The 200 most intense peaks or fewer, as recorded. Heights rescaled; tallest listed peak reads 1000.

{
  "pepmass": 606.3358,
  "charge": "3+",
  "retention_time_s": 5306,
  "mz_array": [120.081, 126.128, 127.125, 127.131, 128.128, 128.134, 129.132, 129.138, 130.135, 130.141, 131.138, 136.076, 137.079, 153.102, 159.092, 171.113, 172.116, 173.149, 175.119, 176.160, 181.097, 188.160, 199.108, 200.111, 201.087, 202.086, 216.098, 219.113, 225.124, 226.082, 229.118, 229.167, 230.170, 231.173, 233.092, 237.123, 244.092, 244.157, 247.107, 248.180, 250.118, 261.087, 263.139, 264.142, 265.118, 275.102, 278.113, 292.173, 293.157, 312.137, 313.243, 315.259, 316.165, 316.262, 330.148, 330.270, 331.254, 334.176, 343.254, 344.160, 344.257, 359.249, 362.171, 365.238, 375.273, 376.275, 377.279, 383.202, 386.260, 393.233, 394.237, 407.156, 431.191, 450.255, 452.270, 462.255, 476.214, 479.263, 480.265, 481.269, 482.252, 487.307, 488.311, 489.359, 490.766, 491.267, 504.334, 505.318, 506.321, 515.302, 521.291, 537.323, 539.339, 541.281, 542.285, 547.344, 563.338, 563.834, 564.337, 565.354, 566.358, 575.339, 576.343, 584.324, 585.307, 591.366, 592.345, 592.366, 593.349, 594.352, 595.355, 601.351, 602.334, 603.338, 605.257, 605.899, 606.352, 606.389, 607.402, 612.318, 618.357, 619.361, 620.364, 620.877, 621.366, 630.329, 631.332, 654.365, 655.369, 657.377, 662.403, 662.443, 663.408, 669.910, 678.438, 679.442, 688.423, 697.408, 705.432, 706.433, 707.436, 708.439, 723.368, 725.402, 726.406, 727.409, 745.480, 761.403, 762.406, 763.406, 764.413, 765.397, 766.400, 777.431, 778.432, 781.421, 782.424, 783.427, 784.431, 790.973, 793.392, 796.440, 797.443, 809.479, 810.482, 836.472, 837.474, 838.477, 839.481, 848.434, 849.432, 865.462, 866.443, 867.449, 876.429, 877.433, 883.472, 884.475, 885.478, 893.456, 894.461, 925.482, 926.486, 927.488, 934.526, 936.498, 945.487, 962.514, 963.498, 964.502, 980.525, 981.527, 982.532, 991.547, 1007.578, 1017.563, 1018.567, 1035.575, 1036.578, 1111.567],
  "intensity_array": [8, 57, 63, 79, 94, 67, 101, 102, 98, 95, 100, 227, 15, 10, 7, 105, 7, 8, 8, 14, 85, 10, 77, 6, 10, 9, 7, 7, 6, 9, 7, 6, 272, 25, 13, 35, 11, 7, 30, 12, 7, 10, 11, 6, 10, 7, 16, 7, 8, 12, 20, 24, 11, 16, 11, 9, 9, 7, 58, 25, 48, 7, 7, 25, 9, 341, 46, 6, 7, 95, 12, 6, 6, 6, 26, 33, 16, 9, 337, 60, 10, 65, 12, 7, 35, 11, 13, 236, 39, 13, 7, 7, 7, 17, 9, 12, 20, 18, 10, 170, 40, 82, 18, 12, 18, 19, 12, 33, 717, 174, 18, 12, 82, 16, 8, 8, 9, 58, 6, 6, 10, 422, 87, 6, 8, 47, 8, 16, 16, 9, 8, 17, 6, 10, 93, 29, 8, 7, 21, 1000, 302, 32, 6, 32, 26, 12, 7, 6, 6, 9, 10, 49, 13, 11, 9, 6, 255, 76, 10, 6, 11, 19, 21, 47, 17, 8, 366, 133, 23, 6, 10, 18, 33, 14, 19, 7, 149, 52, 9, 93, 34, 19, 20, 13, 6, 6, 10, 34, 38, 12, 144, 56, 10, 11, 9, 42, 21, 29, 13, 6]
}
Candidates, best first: {"(tmt)-YSILMPTYNEK(tmt)": "99%"}
Chemical formula: C78[13C]8H135N15[15N]2O23S | Monoisotopic mass: 1815.9847 Da | Error: +0.5 ppm | Backbone bonds with an ion: 10 of 10 | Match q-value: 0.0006 | Neutral mass: 1815.986 Da | Order not fixed by the main ion series: none
Ion assignments:
y1	376.275
y2	505.318
y3	619.361
y4	782.424
y5	883.472
y6	980.525
y6 2+	490.766
y7	1111.567
b1	393.233
b2	480.265
b3	593.349
b4	706.433
b5	837.474
b6	934.526
b7	1035.575
y1-NH3	359.249
y2-H2O	487.307
y2-H2O 2+	244.157
y3-H2O	601.351
y3-NH3	602.334
y4-H2O	764.413
y4-NH3	765.397
y4-NH3 2+	383.202
y5-H2O	865.462
y5-NH3	866.443
y6-H2O	962.514
y6-NH3	963.498
y6-NH3 2+	482.252
b2-H2O	462.255
b3-H2O	575.339
b4-H2O	688.423
b7-H2O	1017.563
a1	365.238
a2	452.270
a3	565.354
a4	678.438
a5	809.479
a7	1007.578
int(PT-CO)	171.113
int(PT-H2O)	181.097
int(PT)	199.108
int(NE-CO)	216.098
int(NE-H2O)	226.082
int(TY-CO)	237.123
int(NE)	244.092
int(TY-H2O)	247.107
int(YN-CO)	250.118
int(TY)	265.118
int(YN)	278.113
int(MPT-H2O)	312.137
int(MPT)	330.148
int(PTY-H2O)	344.160
int(PTY)	362.171
int(YNE)	407.156
int(PTYN)	476.214
int(PTYNE)	605.257
immonium Y	136.076
tag ion	230.170
reporter	126.128
reporter	127.125
reporter	127.131
reporter	128.128
reporter	128.134
reporter	129.132
reporter	129.138
reporter	130.135
reporter	130.141
reporter	131.138
immonium Y isotope	137.079
int(PT-CO) isotope	172.116
int(PT) isotope	200.111
tag ion isotope	231.173
y1 isotope	377.279
b1 isotope	394.237
b2 isotope	481.269
y2-H2O isotope	488.311
y6 2+ isotope	491.267
y2 isotope	506.321
a3 isotope	566.358
b3-H2O isotope	576.343
b3 isotope	594.352
b3 2nd isotope	595.355
y3-NH3 isotope	603.338
y3 isotope	620.364
y3 2nd isotope	621.366
a4 isotope	679.442
b4 isotope	707.436
b4 2nd isotope	708.439
y4-NH3 isotope	766.400
y4 isotope	783.427
y4 2nd isotope	784.431
a5 isotope	810.482
b5 isotope	838.477
b5 2nd isotope	839.481
y5-NH3 isotope	867.449
y5 isotope	884.475
y5 2nd isotope	885.478
y6-NH3 isotope	964.502
y6 isotope	981.527
y6 2nd isotope	982.532
b7-H2O isotope	1018.567
b7 isotope	1036.578

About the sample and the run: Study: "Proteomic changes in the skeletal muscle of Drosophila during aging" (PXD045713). organism=Drosophila melanogaster. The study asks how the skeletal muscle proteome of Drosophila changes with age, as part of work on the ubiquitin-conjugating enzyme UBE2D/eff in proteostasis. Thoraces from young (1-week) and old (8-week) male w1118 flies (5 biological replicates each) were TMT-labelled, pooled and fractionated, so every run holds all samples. Conditions of this sample: run type: fraction series; strain: w1118; material: thorax (skeletal muscle), male; mixed conditions: age 1 week and 8 weeks; fraction: 9. Enzyme: trypsin. MS/MS on Orbitrap Fusion, fragmentation by HCD.